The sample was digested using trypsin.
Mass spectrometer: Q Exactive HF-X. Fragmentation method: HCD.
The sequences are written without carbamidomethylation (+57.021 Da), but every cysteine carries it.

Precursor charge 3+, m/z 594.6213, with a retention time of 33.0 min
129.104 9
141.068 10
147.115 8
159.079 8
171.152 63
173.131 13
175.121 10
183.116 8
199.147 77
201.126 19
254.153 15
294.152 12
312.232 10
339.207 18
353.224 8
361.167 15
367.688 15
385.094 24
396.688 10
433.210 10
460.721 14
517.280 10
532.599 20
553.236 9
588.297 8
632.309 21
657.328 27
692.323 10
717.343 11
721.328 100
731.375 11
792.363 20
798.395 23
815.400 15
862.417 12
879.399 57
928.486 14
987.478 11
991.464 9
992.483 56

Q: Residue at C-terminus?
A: R, arginine.

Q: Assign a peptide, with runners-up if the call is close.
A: ADPDRHVEMVDVNER [almost certain]

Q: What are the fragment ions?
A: 175.12 [y1] | 517.28 [y4] | 632.31 [y5] | 731.38 [y6] | 862.42 [y7] | 991.46 [y8] | 798.40 [y13^2+] | 532.60 [y13^3+] | 692.32 [b6] | 460.72 [b8^2+] | 159.08 [a2]